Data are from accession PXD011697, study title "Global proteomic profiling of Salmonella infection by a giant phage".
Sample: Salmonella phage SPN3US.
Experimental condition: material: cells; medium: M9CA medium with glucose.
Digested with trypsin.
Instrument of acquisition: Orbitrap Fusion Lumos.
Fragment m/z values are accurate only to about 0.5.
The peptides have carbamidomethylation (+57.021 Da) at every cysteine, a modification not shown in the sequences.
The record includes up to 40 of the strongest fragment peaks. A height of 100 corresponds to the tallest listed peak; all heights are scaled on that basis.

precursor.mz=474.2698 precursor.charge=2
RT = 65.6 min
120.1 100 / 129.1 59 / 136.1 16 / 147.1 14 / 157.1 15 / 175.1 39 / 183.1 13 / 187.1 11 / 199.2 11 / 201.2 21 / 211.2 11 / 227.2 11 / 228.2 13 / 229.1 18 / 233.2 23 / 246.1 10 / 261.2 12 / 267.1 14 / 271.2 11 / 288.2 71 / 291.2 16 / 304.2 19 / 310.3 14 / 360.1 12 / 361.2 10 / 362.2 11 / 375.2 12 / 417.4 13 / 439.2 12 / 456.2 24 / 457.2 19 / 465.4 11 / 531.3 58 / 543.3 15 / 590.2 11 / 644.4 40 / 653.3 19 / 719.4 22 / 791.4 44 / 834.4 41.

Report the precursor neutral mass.
Subtract 1.00728 from the m/z and multiply the result by 2: 946.525 Da.

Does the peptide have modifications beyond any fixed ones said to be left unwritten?
No, there is none to report.

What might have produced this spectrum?
GVFLNIER
Chance of being right: 0.99

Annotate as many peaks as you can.
imm F (120.1), a2 (129.1), b2 (157.1), y1 (175.1), y2 or b3 (304.2), y3 or b4 (417.4), prec-18^2+ (465.4), y4 (531.3), y5 (644.4), y6 (791.4)

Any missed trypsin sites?
Count: 0.

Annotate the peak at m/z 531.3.
At m/z 531.3: y4, corresponding to the last 4 residues (NIER), charge 1+.